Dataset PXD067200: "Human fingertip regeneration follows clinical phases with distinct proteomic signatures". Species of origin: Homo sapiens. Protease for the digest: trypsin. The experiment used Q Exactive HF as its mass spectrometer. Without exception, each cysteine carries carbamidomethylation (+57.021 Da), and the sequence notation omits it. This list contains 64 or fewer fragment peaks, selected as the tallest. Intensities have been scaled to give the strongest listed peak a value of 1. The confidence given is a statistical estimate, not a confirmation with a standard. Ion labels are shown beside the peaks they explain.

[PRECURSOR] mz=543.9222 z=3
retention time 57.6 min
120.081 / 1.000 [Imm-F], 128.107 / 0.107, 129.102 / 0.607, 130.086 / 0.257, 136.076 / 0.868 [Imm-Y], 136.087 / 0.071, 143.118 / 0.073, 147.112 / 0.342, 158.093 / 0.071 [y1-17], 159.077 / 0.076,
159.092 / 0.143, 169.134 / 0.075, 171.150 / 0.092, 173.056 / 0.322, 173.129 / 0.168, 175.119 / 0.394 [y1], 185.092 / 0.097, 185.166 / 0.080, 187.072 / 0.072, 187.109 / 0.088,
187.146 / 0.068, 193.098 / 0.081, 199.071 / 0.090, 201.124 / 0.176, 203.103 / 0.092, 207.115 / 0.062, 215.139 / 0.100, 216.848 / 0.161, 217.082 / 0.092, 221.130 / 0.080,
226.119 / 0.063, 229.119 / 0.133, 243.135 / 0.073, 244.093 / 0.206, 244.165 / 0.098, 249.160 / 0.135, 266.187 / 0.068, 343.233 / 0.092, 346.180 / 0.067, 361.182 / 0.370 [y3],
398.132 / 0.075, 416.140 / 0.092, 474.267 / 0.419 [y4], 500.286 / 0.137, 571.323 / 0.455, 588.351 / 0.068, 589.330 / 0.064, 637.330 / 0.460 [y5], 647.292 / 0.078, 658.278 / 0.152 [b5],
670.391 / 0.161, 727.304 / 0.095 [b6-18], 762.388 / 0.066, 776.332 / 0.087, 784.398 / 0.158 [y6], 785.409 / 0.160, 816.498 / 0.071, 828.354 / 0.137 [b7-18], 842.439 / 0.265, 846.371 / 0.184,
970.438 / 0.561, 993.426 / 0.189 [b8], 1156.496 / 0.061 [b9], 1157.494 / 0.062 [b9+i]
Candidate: (ac)-RQSEDSTFYLGER (confidence 0.55)